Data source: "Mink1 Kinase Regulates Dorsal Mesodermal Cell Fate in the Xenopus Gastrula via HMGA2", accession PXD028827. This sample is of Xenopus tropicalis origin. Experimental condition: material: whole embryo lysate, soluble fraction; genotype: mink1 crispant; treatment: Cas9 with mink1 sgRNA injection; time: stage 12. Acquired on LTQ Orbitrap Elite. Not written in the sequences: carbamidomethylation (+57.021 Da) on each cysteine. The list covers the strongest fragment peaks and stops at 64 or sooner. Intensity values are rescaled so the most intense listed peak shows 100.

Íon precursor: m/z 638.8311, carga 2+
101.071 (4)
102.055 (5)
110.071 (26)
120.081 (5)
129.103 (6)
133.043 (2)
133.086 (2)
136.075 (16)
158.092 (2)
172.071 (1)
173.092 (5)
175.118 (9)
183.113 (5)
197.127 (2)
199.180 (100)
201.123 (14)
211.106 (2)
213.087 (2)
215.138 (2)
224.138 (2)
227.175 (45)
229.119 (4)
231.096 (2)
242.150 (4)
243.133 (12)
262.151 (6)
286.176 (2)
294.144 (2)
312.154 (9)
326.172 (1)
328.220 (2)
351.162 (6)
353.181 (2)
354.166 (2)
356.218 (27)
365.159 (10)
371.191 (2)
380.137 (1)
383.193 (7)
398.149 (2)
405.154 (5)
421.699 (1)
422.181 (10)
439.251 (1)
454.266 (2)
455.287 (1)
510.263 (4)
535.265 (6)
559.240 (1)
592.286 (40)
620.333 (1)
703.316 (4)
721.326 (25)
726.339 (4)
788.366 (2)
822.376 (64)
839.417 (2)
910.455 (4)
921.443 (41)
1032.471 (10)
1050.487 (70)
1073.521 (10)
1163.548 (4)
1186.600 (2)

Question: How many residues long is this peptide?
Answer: 11 residues in total.

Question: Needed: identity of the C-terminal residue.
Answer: Arginine [R].

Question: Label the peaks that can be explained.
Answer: {"y1 +R": 175.118, "y2 +S": 262.151, "y3 +C": 422.181, "y4 +L": 535.265, "y5 +G": 592.286, "y6 +E": 721.326, "y7 +T": 822.376, "y8 +V": 921.443, "y9 +E": 1050.487, "b2 +LI": 227.175, "b3 +E": 356.218, "b4 +V": 455.287, "y1-NH3": 158.092, "y3-NH3": 405.154, "y6-H2O": 703.316, "y9-H2O": 1032.471, "a2": 199.180, "a3": 328.220, "internal VT-H2O": 183.113, "internal VT": 201.123, "internal EV-H2O": 211.106, "internal TE-H2O": 213.087, "internal IE-CO": 215.138, "internal EV": 229.119, "internal TE": 231.096, "internal IE": 243.133, "immonium E": 102.055, "immonium C(cam)": 133.043}

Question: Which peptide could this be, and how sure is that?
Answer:
1. LIEVTEGLCSR - firm

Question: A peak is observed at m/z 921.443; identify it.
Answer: The peak at m/z 921.443 is y8: the last 8 residues (VTEGLCSR), charge 1+.